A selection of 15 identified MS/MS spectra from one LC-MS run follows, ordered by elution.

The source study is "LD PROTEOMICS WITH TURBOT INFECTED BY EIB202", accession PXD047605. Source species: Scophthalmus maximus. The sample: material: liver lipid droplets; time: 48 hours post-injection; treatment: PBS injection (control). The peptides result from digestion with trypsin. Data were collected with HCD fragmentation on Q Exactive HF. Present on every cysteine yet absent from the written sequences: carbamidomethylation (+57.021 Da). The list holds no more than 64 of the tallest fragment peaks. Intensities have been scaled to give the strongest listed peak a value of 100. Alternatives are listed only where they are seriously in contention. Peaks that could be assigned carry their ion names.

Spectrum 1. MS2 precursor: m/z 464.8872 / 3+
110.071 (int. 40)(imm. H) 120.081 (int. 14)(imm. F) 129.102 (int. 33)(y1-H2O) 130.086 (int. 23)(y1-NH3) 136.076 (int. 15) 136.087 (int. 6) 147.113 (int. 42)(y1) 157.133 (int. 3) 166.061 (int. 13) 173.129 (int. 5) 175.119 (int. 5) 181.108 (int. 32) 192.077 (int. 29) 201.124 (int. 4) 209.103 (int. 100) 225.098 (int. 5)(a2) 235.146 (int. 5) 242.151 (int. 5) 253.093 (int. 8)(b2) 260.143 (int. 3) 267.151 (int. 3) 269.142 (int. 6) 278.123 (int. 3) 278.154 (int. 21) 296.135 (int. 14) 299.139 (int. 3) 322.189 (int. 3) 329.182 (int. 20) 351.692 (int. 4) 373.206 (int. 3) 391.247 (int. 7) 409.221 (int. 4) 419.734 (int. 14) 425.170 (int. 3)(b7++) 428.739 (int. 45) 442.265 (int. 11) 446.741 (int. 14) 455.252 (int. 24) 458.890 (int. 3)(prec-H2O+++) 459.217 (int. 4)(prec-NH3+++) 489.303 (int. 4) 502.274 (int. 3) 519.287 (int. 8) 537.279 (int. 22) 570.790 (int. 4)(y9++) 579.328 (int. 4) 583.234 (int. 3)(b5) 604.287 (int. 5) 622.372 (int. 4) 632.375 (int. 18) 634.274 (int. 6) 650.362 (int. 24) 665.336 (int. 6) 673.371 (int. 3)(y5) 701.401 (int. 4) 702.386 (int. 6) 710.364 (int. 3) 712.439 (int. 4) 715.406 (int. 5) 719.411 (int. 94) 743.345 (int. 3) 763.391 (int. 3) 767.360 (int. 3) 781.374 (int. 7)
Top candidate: DHCVAHELFHK
Confidence in the match: 90%
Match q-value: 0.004
Looks chimeric with: AHSIQIMK, charge 2, m/z 464.26; its peaks: b2 209.103, y2 278.154, b3 296.135, b4 409.221, b5 537.279, b6 650.362, y6 719.411

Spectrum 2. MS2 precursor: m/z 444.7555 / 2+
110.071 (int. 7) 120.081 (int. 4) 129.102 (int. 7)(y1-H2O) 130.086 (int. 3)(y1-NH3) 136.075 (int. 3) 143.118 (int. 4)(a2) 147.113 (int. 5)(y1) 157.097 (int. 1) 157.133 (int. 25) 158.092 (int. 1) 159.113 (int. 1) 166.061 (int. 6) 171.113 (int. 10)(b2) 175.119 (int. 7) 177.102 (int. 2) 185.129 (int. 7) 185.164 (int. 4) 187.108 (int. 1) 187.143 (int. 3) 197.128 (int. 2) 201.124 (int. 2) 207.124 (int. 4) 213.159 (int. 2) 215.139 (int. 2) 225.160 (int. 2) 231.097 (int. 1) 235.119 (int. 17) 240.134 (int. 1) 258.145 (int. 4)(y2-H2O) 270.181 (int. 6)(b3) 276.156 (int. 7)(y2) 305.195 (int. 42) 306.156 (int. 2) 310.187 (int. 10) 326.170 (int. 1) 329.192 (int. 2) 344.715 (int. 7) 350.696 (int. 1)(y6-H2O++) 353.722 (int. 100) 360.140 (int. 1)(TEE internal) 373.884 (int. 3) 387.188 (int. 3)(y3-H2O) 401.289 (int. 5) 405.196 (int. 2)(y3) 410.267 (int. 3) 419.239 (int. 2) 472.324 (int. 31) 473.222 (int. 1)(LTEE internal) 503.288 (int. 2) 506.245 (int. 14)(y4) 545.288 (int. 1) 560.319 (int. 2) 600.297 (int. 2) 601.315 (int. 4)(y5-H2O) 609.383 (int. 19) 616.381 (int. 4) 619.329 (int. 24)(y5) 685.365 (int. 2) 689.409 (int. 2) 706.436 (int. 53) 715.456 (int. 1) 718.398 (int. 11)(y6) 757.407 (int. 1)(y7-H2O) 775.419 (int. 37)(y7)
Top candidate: LGVLTEEK
Confidence in the match: 99%
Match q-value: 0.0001

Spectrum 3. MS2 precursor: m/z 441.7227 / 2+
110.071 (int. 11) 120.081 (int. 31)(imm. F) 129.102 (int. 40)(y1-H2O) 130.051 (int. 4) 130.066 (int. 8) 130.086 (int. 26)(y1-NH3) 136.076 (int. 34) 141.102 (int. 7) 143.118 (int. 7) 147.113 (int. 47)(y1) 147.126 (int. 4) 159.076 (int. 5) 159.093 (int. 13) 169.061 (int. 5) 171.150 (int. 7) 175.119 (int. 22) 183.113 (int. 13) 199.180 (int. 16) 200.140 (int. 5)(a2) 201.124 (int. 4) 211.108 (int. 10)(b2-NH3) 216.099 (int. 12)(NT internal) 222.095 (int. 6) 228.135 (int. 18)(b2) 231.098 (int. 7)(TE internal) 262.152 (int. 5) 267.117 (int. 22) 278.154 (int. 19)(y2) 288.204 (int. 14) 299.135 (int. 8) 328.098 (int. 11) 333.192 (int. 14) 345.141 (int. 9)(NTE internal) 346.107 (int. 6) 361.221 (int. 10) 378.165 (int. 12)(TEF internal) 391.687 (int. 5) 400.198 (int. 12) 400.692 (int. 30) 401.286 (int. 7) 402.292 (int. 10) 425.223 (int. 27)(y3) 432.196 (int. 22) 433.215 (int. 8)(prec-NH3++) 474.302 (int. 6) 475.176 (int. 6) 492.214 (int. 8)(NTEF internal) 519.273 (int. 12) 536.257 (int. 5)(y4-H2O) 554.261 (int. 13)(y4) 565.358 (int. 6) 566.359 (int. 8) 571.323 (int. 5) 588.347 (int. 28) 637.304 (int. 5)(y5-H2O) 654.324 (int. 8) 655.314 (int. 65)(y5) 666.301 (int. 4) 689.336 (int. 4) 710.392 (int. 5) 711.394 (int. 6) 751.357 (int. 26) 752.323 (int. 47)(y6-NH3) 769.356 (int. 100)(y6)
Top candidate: INTEFMK
Confidence in the match: 99%
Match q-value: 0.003

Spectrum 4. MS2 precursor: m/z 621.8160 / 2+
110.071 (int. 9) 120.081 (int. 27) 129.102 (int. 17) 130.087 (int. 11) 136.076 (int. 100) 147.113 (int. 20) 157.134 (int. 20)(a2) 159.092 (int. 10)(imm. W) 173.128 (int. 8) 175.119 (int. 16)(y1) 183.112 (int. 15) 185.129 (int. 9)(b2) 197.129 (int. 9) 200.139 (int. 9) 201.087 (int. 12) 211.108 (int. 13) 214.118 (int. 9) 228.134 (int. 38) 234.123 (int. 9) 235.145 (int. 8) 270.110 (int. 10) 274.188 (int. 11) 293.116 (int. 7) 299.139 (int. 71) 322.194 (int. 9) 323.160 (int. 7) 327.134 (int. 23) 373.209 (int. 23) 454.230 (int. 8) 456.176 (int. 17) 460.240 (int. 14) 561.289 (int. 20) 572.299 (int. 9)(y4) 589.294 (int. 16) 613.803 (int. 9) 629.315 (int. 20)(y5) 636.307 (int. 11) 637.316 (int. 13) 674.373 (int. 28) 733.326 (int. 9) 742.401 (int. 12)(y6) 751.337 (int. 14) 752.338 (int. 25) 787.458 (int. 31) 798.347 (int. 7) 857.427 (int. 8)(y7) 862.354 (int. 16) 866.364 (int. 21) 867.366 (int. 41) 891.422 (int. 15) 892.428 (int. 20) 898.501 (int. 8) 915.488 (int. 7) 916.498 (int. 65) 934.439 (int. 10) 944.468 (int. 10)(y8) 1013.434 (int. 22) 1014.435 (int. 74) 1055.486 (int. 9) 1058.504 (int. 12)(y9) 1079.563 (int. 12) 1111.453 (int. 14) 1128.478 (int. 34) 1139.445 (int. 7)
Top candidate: ALNSDLGPNWR
Confidence in the match: 90%
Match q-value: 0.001

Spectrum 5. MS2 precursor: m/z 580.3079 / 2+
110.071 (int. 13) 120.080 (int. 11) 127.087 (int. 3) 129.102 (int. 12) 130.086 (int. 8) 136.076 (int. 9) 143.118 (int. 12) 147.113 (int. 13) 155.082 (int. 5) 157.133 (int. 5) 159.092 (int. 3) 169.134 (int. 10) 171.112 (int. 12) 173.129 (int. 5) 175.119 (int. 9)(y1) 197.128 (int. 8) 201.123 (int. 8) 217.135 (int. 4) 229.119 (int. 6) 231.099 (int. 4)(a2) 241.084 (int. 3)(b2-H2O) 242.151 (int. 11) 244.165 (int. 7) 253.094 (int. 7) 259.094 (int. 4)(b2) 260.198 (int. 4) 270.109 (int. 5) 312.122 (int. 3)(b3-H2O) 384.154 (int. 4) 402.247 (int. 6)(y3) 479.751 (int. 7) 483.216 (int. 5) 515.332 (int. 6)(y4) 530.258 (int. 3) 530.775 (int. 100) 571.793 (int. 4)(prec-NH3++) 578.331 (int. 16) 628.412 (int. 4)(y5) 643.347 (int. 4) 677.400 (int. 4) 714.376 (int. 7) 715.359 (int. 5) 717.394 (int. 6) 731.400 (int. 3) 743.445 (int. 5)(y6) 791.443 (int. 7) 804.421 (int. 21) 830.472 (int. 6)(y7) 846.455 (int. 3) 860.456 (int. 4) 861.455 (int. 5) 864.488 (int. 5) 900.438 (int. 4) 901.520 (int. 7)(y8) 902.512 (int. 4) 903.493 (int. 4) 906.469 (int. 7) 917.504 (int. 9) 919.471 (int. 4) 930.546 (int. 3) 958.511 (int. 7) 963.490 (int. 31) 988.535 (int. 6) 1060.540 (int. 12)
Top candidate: EEASDLLLNR
Confidence in the match: 90%
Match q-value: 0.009

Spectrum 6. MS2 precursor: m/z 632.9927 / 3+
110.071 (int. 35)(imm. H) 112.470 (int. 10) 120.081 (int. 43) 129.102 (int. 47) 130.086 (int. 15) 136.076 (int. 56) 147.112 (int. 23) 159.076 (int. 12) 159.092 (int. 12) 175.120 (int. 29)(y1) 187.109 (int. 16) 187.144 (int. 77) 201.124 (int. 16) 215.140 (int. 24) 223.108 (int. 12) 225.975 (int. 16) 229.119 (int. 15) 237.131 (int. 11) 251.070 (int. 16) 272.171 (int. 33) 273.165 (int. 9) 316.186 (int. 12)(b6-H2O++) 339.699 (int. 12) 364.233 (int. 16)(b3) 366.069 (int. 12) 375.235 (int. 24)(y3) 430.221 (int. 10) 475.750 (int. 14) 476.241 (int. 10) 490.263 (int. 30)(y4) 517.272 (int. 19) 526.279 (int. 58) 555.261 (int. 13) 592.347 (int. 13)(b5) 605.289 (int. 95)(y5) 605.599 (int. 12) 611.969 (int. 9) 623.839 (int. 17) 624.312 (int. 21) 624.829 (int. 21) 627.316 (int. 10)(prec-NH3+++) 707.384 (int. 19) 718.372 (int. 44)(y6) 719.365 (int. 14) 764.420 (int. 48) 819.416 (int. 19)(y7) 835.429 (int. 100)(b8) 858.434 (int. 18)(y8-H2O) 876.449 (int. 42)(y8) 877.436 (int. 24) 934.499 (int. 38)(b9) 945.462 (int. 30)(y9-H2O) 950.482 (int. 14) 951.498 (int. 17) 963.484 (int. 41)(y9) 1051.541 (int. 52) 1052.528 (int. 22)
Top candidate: ILHVEGGEVSGTIDDSIR
Confidence in the match: 99%
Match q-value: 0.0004

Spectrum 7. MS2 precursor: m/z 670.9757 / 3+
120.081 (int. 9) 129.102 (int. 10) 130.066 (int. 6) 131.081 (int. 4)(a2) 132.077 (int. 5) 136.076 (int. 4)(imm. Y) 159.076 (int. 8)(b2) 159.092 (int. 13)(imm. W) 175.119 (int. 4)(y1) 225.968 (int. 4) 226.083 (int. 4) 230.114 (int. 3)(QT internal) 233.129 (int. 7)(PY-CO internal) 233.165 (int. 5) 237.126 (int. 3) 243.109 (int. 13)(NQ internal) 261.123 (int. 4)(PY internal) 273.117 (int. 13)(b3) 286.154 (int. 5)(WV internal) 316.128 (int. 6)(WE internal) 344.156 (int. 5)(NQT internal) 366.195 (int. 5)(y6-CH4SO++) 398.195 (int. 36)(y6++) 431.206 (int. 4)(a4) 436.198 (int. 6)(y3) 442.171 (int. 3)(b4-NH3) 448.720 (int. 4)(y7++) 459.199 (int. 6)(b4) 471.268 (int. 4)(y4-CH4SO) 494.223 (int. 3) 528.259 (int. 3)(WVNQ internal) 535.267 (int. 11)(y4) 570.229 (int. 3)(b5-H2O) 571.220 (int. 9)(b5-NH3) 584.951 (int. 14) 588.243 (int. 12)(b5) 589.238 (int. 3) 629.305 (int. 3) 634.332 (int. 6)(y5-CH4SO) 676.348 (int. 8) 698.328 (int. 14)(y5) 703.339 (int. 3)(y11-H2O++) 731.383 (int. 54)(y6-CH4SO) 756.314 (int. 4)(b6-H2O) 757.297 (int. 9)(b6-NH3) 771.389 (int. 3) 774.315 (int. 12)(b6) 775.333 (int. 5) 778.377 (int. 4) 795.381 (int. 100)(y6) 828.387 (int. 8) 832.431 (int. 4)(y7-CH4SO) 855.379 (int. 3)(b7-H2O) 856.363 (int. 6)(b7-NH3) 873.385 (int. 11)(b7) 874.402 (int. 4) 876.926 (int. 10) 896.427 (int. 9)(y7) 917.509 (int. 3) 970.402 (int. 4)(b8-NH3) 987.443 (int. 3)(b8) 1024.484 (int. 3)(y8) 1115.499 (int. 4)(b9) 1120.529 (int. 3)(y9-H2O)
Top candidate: TGNWEWVNQTPYVM(+15.99)NR
Confidence in the match: 99%
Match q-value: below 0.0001

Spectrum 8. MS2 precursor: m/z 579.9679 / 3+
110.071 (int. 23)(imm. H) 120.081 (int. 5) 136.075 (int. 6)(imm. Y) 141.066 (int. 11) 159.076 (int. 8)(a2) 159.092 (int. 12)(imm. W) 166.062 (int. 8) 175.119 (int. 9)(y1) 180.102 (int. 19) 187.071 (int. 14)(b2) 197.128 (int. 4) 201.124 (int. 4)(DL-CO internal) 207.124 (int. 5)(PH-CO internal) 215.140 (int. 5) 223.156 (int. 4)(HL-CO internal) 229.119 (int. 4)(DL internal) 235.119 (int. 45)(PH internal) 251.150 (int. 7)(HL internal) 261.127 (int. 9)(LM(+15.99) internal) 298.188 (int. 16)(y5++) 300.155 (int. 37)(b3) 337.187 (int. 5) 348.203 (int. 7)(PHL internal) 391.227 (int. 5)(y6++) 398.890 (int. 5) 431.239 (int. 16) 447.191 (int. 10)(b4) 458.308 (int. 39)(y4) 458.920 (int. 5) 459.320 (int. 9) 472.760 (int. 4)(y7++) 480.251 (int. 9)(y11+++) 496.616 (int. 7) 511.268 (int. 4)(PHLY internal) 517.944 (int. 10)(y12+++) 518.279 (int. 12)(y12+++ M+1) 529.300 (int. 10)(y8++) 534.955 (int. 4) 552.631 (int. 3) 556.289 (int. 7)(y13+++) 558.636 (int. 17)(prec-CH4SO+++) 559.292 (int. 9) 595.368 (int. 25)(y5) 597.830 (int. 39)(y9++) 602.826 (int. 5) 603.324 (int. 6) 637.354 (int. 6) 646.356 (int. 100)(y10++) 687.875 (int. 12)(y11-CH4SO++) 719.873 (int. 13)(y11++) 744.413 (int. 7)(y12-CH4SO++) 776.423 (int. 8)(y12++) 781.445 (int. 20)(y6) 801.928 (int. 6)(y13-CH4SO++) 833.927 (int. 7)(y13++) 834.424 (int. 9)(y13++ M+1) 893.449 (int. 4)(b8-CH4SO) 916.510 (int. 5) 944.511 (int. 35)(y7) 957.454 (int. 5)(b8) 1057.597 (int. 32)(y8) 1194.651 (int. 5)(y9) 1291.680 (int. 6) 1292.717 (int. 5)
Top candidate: ADLM(+15.99)PHLYWHGLLR
Confidence in the match: 99%
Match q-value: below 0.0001

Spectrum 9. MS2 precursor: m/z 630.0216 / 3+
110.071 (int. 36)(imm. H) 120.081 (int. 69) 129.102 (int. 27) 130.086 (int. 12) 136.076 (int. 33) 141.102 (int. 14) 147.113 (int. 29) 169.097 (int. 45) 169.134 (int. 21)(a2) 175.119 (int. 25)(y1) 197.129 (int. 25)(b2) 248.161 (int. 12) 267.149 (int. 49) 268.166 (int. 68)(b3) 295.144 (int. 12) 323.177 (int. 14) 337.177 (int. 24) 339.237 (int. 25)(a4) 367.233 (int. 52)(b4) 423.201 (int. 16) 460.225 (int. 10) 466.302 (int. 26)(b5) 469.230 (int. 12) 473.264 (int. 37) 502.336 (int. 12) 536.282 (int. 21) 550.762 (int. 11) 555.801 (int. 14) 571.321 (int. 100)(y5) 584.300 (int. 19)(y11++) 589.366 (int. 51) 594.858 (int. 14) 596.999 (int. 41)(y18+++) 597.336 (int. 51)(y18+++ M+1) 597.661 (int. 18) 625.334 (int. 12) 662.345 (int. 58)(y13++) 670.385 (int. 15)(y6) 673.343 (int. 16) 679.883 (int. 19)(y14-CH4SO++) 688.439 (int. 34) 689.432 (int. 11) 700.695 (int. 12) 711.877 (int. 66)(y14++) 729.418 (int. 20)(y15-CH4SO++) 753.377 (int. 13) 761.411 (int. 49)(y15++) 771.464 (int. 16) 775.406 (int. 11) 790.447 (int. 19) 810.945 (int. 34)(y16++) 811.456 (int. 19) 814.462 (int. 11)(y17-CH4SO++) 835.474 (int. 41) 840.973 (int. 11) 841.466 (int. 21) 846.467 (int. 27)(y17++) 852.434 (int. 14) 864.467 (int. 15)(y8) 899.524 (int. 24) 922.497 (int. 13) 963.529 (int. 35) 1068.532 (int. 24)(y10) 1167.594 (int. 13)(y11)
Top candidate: VPAVVVGVVGM(+15.99)GHVPGIER
Confidence in the match: 99%
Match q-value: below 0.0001
Looks chimeric with: FFQM(+15.99)VSTIIR, charge 2, m/z 629.34; its peaks: b2 295.144, b3 423.201, y4 502.336, y5 589.366, y6 688.439, y7 835.474, y8 963.529

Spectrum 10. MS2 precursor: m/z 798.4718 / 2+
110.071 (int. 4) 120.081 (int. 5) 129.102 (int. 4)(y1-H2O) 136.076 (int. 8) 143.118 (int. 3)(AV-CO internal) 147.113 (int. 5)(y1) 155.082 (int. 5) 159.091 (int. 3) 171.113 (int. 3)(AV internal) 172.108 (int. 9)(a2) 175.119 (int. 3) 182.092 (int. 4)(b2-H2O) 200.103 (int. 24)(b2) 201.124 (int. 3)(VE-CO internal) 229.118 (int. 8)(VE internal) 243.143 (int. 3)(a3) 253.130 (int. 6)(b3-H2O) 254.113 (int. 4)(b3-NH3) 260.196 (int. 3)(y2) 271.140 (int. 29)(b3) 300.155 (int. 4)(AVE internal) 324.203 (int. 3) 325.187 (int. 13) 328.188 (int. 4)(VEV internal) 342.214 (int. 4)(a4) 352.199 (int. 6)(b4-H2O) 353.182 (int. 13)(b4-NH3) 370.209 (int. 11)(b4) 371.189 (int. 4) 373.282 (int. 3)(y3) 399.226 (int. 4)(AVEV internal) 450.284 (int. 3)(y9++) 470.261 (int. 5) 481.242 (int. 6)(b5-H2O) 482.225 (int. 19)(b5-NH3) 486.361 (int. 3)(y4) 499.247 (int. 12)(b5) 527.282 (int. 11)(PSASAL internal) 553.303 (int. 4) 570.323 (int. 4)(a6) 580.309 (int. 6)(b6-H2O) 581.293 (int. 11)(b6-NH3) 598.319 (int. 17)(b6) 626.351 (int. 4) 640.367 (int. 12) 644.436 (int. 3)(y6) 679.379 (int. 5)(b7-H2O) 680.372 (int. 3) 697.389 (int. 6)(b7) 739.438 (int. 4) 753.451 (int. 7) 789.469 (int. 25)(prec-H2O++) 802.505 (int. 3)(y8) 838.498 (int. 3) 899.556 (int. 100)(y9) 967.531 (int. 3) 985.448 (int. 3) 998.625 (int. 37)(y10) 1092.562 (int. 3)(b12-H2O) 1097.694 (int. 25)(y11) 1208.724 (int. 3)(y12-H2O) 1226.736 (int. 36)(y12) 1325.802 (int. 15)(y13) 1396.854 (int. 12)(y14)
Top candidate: QAAVEVVPSASALIIK
Confidence in the match: 99%
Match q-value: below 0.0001

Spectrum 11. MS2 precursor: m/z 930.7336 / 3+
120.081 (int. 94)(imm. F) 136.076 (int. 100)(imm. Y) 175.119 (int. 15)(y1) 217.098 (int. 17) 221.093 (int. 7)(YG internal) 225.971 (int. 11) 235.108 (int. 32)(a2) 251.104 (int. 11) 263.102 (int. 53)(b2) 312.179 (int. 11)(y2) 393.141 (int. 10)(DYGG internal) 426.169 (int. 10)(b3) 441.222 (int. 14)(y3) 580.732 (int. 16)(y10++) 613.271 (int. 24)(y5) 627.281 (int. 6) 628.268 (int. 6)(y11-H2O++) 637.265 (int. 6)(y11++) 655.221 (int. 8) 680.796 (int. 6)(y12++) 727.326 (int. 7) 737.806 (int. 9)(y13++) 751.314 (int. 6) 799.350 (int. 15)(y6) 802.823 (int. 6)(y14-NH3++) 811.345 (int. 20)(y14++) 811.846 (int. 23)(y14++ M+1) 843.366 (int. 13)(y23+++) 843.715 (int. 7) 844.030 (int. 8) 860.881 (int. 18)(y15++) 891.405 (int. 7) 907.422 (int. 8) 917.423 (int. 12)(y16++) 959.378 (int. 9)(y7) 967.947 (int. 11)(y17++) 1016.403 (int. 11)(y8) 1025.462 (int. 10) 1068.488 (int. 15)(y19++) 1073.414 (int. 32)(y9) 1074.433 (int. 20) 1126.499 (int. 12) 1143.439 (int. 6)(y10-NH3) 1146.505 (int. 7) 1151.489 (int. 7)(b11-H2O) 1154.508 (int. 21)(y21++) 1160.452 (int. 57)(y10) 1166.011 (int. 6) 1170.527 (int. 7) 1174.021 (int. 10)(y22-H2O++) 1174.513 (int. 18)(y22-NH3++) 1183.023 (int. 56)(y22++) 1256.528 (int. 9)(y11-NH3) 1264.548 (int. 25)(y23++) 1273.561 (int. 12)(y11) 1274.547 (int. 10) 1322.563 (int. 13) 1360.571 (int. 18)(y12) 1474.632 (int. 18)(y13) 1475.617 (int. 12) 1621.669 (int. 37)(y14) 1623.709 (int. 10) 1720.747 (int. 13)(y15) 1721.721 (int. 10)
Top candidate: FDYGGDSNTLVFNSLSGGCWGDEHR
Confidence in the match: 99%
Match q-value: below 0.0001

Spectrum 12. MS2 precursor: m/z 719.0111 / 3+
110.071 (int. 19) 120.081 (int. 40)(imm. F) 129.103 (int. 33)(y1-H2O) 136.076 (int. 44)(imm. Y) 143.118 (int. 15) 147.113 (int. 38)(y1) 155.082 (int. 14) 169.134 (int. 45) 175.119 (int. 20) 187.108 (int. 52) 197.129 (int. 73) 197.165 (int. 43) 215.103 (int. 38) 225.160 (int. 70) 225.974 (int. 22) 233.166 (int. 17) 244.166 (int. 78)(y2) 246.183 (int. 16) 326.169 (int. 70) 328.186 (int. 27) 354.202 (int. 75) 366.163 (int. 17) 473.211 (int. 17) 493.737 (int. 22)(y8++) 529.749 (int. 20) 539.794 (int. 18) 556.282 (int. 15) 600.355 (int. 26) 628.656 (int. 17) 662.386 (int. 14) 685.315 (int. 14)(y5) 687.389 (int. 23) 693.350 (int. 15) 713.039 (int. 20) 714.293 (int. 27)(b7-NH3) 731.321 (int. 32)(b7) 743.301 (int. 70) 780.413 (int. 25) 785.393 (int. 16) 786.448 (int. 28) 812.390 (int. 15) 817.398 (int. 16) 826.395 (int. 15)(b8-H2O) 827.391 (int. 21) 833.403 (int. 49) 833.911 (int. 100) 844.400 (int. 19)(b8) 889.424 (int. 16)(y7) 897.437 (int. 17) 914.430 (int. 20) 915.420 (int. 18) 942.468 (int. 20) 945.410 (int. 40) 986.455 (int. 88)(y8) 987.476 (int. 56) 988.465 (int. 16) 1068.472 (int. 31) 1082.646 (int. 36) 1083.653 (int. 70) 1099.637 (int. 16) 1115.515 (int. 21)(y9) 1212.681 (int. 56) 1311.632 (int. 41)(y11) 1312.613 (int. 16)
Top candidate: NQASCLGIPVEPGFYYDPK
Confidence in the match: 90%
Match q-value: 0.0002

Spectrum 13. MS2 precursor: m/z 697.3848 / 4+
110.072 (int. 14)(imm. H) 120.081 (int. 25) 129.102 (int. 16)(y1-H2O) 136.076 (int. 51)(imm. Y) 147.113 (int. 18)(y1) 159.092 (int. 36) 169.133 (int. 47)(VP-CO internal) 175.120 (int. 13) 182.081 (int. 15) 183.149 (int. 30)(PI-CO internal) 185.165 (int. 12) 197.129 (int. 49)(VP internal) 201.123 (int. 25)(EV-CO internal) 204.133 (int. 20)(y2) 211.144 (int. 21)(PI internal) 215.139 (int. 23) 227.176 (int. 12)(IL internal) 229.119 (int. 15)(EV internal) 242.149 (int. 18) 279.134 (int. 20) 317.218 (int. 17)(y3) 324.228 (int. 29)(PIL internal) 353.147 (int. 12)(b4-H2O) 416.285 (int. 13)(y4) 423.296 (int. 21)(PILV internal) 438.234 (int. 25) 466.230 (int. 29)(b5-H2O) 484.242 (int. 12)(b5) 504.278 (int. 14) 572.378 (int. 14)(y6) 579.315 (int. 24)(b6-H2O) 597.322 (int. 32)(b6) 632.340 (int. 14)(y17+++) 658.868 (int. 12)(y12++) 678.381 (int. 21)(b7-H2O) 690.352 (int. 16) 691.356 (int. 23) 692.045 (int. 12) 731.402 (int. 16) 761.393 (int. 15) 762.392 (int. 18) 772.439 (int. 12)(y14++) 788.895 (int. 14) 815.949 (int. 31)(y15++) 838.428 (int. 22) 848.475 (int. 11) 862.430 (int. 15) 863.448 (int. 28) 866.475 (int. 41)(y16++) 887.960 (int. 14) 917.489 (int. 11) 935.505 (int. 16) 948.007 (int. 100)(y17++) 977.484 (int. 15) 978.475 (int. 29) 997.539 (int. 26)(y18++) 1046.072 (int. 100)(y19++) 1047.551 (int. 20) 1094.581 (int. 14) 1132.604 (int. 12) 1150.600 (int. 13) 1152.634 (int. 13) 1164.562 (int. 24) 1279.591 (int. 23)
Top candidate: EGSPILVPVYTSNLHHEVELGVVIGK
Confidence in the match: 99%
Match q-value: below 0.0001

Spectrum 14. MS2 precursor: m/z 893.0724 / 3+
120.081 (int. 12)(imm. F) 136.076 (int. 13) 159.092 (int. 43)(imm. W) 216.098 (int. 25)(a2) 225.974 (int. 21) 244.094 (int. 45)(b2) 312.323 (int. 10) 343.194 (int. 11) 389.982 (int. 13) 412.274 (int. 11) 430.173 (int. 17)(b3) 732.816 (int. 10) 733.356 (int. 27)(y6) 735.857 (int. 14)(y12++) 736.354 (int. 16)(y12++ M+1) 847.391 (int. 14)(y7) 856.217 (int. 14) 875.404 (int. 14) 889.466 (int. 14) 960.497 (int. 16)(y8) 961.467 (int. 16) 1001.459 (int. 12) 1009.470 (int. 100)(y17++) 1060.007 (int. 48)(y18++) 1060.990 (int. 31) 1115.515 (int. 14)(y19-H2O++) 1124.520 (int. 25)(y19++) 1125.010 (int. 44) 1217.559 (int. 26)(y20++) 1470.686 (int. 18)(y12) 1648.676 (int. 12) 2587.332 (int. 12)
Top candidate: NEWETPDTFSPEHFLNPEGQFR
Confidence in the match: 90%
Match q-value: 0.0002

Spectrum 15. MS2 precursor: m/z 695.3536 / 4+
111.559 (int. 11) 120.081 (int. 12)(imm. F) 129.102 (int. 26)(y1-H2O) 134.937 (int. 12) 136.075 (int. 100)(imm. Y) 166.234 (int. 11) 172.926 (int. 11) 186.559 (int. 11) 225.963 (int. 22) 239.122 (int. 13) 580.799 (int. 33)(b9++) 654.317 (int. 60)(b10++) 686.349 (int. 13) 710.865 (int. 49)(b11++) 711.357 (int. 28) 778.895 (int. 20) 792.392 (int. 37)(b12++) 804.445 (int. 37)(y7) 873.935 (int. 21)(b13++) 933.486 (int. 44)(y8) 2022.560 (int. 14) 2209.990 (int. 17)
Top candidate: KFDFIHMIQM(+15.99)LYYVENLTDTIK
Confidence in the match: 85%
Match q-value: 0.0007